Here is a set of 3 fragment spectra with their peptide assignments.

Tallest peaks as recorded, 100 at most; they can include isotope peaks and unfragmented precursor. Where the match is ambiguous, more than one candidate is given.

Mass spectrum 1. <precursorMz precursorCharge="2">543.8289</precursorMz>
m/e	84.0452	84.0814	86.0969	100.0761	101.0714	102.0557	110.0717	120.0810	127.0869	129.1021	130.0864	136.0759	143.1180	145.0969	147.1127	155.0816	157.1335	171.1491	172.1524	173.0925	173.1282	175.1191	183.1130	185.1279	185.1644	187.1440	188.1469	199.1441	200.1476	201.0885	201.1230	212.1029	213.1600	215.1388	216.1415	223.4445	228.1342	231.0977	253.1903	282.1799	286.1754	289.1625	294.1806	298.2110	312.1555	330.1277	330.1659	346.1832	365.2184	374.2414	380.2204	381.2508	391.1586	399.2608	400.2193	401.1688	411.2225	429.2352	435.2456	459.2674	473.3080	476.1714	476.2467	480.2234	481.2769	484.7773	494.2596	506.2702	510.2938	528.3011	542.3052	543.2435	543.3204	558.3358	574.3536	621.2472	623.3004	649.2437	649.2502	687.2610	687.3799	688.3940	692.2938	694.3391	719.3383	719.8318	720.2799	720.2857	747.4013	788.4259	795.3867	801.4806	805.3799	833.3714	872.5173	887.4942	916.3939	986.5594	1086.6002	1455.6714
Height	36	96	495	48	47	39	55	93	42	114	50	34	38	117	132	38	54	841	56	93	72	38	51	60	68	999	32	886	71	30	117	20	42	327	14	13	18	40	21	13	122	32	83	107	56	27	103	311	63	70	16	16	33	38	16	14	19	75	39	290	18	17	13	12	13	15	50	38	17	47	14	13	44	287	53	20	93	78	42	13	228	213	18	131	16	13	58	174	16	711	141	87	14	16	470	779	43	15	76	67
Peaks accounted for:
187.1440: a2+
86.0969: Imm-L/I
872.5173: y8+
215.1388: b2+
688.3940: y6+
147.1127: y1+
286.1754: b3+
129.1021: y1-H2O+
298.2110: int IAL
84.0814: Imm-K-NH3
801.4806: y7+
374.2414: y3+
574.3536: y5+
130.0864: y1-NH3+
399.2608: b4+
188.1469: a2+ 13C
473.3080: y4+
381.2508: b4-H2O+
400.2193: int ALNT
216.1415: b2+ 13C
Leading candidate: TIALNTVNLK
Reliability: confident
Modifications: none
Explained intensity: 31%
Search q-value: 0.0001
Residues the ladder does not order: T1-I2, N8-L9

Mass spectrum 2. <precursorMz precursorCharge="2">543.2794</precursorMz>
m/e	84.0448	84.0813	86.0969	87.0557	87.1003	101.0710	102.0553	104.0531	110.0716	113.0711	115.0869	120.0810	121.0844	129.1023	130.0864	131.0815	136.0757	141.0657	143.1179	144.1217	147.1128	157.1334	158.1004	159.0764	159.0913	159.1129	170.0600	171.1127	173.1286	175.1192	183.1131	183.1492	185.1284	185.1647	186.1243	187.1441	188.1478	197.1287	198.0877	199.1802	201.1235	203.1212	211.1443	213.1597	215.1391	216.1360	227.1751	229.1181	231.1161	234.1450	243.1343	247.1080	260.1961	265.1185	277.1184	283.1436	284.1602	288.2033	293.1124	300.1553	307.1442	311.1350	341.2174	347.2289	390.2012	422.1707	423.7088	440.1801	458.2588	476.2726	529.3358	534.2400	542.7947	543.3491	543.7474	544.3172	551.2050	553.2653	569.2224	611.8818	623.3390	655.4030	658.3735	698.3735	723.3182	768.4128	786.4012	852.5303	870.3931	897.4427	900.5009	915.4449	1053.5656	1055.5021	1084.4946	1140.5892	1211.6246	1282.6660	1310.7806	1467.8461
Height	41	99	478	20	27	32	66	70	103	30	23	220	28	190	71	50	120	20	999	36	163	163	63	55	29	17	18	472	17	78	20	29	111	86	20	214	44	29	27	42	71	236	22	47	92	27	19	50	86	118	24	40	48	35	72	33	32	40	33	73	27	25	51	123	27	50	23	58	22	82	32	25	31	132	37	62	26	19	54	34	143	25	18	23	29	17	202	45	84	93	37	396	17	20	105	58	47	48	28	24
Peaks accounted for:
143.1179: a2+
86.0969: Imm-L/I
171.1127: b2+
915.4449: y7+
120.0810: Imm-F
786.4012: y6+
129.1023: y1-H2O+
147.1128: y1+
623.3390: y5+
347.2289: y3+
136.0757: Imm-Y
234.1450: y2+
84.0813: Imm-K-NH3
897.4427: y7-H2O+
215.1391: int EL-CO
476.2726: y4+
300.1553: b3+
277.1184: int FE
130.0864: y1-NH3+
201.1235: int LS
102.0553: Imm-E
440.1801: int EYF
569.2224: int EYFE
422.1707: int EYF-H2O
229.1181: int VE
84.0448: Imm-E-H2O
144.1217: a2+ 13C
265.1185: int EY-CO
293.1124: int EY
121.0844: Imm-F 13C
216.1360: y2-H2O+
87.1003: Imm-L/I 13C
390.2012: int FEL
243.1343: int EL
458.2588: y4-H2O+
183.1131: int LS-H2O
553.2653: int YFEL
173.1286: int LS-CO
Leading candidate: AVEYFELSK
Reliability: confident
Modifications: none
Explained intensity: 61%
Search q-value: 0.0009
Residues the ladder does not order: A1-V2

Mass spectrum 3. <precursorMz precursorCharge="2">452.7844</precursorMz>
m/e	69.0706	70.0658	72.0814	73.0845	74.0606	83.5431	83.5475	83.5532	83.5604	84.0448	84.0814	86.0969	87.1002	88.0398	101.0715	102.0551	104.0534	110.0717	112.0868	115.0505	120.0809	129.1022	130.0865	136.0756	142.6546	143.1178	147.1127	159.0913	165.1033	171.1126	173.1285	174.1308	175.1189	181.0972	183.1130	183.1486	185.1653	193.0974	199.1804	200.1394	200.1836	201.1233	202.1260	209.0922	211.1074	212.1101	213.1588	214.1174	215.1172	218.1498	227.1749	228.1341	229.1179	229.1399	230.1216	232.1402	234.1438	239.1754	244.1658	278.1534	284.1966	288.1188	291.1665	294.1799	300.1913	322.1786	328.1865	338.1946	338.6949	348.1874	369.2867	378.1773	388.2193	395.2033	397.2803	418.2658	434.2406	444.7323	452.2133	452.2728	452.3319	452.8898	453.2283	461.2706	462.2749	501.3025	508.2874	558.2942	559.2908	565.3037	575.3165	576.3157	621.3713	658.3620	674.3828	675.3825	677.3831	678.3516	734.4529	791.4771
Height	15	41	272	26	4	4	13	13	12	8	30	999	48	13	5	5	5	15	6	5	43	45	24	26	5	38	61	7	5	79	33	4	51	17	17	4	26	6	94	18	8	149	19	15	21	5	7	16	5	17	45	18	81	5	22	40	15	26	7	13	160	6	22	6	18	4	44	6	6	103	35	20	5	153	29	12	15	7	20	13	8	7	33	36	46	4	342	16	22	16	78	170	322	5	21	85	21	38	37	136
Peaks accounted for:
86.0969: Imm-L/I
508.2874: y4+
621.3713: y5+
284.1966: b3+
395.2033: y3+
791.4771: y7+
199.1804: int II-CO
171.1126: b2+
175.1189: y1+
87.1002: Imm-L/I 13C
227.1749: int II
232.1402: y2+
143.1178: a2+
734.4529: y6+
369.2867: a4+
397.2803: b4+
136.0756: Imm-Y
378.1773: y3-NH3+
200.1836: int II-CO 13C
112.0868: Imm-R-NH3
Leading candidate: LGIILYGR
Reliability: confident
Modifications: none
Explained intensity: 56%
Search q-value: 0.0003
Residues the ladder does not order: none

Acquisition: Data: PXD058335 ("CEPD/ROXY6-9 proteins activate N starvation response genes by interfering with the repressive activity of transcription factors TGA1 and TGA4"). The sample was taken from Arabidopsis thaliana. Proteolytic enzyme: trypsin. Spectra were acquired on Q Exactive HF. Where isotope peaks gave a fragment's charge, it was converted to its singly charged m/z.